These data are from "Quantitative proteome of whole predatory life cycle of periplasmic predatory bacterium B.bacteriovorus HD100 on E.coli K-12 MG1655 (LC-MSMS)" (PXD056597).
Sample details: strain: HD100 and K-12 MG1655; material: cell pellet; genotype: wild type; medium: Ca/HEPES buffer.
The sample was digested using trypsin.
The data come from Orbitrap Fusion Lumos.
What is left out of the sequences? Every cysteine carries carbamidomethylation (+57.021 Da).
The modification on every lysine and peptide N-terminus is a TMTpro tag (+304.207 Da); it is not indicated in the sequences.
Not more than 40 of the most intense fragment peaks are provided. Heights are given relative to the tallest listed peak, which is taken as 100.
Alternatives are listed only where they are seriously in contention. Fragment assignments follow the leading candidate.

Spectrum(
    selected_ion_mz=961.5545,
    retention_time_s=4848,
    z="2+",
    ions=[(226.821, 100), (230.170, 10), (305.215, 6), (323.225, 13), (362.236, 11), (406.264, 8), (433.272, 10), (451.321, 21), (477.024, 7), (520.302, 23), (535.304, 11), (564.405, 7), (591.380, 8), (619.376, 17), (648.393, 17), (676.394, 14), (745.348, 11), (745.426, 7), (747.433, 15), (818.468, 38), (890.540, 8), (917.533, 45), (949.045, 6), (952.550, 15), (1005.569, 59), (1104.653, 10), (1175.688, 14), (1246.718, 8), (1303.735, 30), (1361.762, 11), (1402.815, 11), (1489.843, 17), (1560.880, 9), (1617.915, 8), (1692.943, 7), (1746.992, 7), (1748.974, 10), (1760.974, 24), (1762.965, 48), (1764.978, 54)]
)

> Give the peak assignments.
- 1005.569: y9
- 1104.653: y10
- 1175.688: y11
- 1246.718: y12
- 1303.735: y13
- 1402.815: y14
- 1489.843: y15
- 745.426: y15 2+
- 1560.880: y16
- 362.236: b1
- 433.272: b2
- 520.302: b3
- 619.376: b4
- 676.394: b5
- 747.433: b6
- 818.468: b7
- 917.533: b8
- 591.380: a4
- 952.550: prec-H2O 2+
- 305.215: cleaved tag

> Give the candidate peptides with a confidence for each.
GASVGAAVPLSSSFLVR [very strong]

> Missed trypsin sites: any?
No site was missed.